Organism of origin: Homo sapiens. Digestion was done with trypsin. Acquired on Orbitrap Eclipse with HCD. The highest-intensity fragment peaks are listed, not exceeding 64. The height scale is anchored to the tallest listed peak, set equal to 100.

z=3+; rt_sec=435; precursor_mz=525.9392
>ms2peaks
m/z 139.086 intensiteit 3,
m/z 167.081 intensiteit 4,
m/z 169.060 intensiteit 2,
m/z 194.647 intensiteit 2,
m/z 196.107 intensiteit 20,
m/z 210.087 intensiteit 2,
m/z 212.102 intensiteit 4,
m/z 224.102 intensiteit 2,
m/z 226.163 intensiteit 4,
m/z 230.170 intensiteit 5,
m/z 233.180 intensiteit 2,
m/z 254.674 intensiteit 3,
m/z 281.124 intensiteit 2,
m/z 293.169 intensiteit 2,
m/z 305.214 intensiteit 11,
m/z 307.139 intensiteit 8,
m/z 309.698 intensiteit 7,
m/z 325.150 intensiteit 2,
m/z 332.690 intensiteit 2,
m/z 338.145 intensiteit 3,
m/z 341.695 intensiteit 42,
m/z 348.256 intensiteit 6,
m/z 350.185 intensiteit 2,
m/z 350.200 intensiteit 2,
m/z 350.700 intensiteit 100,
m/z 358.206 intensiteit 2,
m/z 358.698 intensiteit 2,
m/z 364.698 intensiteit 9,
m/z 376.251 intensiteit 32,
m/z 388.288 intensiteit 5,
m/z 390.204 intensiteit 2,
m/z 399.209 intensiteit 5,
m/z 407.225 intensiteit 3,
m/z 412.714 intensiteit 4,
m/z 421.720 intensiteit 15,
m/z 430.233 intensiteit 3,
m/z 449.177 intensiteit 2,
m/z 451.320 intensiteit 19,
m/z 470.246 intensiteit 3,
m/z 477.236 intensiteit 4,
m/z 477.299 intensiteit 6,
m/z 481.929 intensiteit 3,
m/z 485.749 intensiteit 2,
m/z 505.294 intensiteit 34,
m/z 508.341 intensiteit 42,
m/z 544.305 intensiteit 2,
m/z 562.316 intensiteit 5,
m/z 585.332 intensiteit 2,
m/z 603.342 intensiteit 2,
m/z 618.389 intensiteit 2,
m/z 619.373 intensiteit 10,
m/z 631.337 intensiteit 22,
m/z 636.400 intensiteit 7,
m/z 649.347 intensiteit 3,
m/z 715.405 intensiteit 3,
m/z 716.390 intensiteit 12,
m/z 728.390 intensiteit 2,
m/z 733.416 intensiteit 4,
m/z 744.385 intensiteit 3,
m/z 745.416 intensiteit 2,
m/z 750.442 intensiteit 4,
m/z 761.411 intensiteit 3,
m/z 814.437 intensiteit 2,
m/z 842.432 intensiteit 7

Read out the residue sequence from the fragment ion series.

The neutral mass calculated from the precursor m/z 525.9392 and charge 3+ is 1574.796 Da.

Starting from water plus a proton (19.018), the y series reads from the C-terminus:
y1 451.320: +432.302 = K(+304.21)
y2 508.341: +57.021 = G
y3 636.400: +128.059 = Q
y4 750.442: +114.042 = N
The whole peptide (MH+) lies 825.36 above the last y ion, matching a stretch of undetermined residues

Starting from a proton (1.007), the b series reads from the N-terminus:
b1 376.251: +375.244 = A with the terminal +304.21
b2 505.294: +129.043 = E
b3 562.316: +57.022 = G

Given the precursor mass, the b ion at 562.316 and the y ion at 750.442 break bonds that are 264.05 apart: a stretch of undetermined residues

These singly charged ions give only part of the sequence: (+304.21)-AEG[gap 264.05]NQGK(+304.21).

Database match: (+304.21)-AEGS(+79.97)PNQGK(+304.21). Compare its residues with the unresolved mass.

264.05 Da is S(+79.97)P, whose residues add up to 264.051.
Its calculated mass is 1574.795 Da, and the precursor gives 1574.796.

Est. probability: 99%
Peak annotations:
y1+: 451.32
y1++: 226.16
y2+: 508.34
y2++: 254.67
y3+: 636.40
y4+: 750.44
b1+: 376.25
b2+: 505.29
b3+: 562.32
y3-H2O+: 618.39
y3-NH3+: 619.37
y4-NH3+: 733.42
b3-H2O+: 544.31
b4-H3PO4+: 631.34
b5-H3PO4+: 728.39
b6-H3PO4+: 842.43
a1+: 348.26
a2+: 477.30
whole tag: 305.21